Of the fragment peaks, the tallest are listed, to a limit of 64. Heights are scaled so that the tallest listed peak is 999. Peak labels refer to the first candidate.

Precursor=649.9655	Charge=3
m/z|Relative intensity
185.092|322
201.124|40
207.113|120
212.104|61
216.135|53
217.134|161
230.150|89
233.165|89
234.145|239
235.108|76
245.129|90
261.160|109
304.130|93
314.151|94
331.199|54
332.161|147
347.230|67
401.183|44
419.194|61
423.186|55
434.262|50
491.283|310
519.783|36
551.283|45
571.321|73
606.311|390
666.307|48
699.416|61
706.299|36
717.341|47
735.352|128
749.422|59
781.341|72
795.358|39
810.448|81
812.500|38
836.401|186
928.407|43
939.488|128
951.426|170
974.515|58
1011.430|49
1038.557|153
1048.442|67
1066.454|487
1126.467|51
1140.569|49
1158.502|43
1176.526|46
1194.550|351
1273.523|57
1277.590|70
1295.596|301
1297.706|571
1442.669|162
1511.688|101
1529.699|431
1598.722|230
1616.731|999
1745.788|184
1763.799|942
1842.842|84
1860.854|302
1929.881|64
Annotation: 185.092 b2; 201.124 int SL; 207.113 int FS-CO; 216.135 y2-H2O; 217.134 int PF-CO; 230.150 int TK; 234.145 y2; 235.108 int FS; 245.129 int PF; 314.151 b3-H2O; 332.161 b3; 347.230 y3; 401.183 b4-H2O; 419.194 b4; 423.186 int SSFT; 434.262 y4; 491.283 y5; 606.311 y6; 717.341 y7-H2O; 735.352 y7; 836.401 y8; 951.426 y9; 1048.442 y10-H2O; 1066.454 y10; 1194.550 y11; 1277.590 y12-H2O; 1295.596 y12; 1442.669 y13; 1511.688 y14-H2O; 1529.699 y14; 1598.722 y15-H2O; 1616.731 y15; 1745.788 y16-H2O; 1763.799 y16; 1842.842 y17-H2O; 1860.854 y17
Suggested sequence: SPFSSFTKDDTEN[+0.9840]GSLSK, probability 99%
Formula: C83H126N20O34; Monoisotopic mass: 1946.8745 Da; Precursor mass error: +0.1 ppm; Protein: Nucleoporin NUP159 (NUP159, P40477); Position in protein: 745-762; Neutral mass: 1946.875 Da

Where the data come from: In terms of species, the sample is from Saccharomyces cerevisiae. Sample details: material: affinity pull-down eluate. The peptides result from digestion with trypsin. Run on Orbitrap Fusion Lumos. Processing: isotope clusters collapsed and converted to charge 1; other peaks left as measured.